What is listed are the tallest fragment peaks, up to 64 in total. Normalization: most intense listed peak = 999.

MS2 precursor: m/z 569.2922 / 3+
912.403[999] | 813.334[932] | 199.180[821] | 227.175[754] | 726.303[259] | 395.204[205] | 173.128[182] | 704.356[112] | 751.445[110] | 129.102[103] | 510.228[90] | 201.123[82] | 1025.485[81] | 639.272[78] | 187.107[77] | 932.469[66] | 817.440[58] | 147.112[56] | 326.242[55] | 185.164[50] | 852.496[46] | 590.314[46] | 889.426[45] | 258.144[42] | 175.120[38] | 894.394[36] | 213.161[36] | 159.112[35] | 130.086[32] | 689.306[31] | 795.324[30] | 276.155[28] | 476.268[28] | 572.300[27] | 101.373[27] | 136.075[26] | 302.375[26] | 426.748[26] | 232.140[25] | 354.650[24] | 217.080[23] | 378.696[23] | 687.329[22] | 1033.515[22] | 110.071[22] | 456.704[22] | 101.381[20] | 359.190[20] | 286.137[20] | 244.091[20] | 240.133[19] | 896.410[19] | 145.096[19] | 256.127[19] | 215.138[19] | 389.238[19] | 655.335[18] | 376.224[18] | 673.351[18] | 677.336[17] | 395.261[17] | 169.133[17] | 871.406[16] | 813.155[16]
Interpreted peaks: {"y1": 147.11, "y2": 276.16, "y3": 389.24, "y4": 476.27, "y5": 590.31, "y6": 704.36, "y7": 817.44, "y8": 932.47, "y9": 1033.52, "b2": 201.12, "b5": 572.30, "b6": 673.35, "b8": 889.43, "y1-H2O": 129.10, "y1-NH3": 130.09, "y2-H2O": 258.14, "y6-NH3": 687.33, "b6-H2O": 655.34, "b7-H2O++": 378.70, "b8-H2O": 871.41, "a2": 173.13}
Top candidate: SLKDQTTDLNNSLEK (almost certain, 99%)
Modified residues: none
Calculated monoisotopic mass: 1704.8530 Da
Precursor error: +1.0 ppm
Intensity explained: 17%
Protein match: Golgb1 protein (Golgb1, B2RWW2)
Position in protein: 2304-2318
Species: Mus musculus
Order taken from the database: S1-L2, K3-Q5
Likely co-fragmented peptide: LLVSSEDYGR (2+), giving y1 175.12, b2 227.18, y2 232.14, b3 326.24, y3 395.20, y4 510.23, y5 639.27, y6 726.30, y7 813.33, y8 912.40, y9 1025.49

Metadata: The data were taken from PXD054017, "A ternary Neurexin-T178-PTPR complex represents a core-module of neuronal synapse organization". Organisms in this study: Mus musculus and Rattus norvegicus. Conditions of this sample: material: brain membrane fraction; treatment: none (input membranes); method: Q Exactive HF-X, HCD top25. The protease here was trypsin. Fragmentation type: HCD.